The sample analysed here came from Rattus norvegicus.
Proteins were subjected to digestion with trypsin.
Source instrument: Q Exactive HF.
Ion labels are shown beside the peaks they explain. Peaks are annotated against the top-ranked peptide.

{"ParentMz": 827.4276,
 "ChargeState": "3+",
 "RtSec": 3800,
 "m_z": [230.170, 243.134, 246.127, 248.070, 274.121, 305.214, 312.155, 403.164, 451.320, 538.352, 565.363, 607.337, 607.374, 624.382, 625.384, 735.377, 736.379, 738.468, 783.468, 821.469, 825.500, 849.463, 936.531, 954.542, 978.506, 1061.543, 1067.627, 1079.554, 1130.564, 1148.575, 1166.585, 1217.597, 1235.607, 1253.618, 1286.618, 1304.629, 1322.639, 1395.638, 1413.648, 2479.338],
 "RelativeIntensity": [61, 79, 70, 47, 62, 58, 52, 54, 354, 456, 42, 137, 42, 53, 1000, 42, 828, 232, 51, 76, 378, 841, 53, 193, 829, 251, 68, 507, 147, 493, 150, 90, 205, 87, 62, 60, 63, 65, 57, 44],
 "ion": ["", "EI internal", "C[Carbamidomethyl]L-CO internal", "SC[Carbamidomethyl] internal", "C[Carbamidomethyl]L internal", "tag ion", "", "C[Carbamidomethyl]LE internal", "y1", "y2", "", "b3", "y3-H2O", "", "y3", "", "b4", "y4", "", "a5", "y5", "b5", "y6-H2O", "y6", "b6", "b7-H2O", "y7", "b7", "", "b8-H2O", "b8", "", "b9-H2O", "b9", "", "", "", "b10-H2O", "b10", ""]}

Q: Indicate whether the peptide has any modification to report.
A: Yes: a TMTpro tag on the N-terminus, carbamidomethylation on C10 and a TMTpro tag on K17.

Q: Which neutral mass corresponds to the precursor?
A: A neutral mass of 2479.261 Da follows from (m/z − 1.00728) × 3.

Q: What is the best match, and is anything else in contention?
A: [TMTpro]-SSQEIETSSC[Carbamidomethyl]LESLSSK[TMTpro]
Conf.: very high
Other contenders: none

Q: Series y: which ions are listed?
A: y1, y2, y3, y4, y5, y6 and y7.

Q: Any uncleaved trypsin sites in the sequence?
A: No missed sites.